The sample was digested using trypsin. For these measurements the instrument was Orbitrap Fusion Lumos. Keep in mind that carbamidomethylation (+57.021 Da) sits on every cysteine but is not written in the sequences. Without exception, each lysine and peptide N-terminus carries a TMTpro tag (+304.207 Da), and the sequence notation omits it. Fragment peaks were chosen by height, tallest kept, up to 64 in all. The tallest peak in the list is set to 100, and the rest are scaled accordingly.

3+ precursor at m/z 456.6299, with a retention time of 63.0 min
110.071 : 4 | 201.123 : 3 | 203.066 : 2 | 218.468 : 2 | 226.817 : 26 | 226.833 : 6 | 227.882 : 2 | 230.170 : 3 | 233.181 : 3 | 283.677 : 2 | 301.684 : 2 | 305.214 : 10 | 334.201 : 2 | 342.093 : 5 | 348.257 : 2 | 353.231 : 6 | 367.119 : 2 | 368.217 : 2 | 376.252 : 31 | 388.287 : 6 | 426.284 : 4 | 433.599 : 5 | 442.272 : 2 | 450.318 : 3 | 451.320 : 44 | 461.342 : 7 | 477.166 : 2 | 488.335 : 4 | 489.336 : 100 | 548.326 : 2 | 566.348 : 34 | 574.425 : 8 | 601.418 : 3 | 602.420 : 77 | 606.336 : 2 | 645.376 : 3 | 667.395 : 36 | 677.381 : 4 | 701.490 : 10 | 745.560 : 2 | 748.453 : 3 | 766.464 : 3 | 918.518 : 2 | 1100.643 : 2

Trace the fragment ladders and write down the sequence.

Precursor m/z = 456.6299, charge = 3+, neutral mass = 1366.868 Da.

y series, C-terminal residue first, counted from water plus a proton (19.018):
y1 451.320: +432.302 = K(+304.21)
y2 566.348: +115.028 = D
y3 667.395: +101.047 = T
y4 766.464: +99.069 = V
From the final y ion to the whole peptide (MH+): 601.41 = an unresolved gap

The b series goes from the N-terminus, and its starting value is a proton (1.007):
b1 376.252: +375.245 = A with the terminal +304.21
b2 489.336: +113.084 = L/I
b3 602.420: +113.084 = L/I
b4 701.490: +99.070 = V
The whole peptide (MH+ - H2O) lies 648.37 above the last b ion, matching an unresolved gap

The peptide in the match is ALIVTDK, at 1366.868 Da by calculation. The masses do not tell L from I, so that choice is not read from the ladders.

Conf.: high
Marked peaks: 201.123 [int(VT)], 283.677 [y2^2+], 305.214 [cleaved tag], 334.201 [y3^2+], 348.257 [a1], 376.252 [b1], 451.320 [y1], 461.342 [a2], 489.336 [b2], 566.348 [y2], 574.425 [a3], 602.420 [b3], 667.395 [y3], 701.490 [b4], 748.453 [y4-18], 766.464 [y4]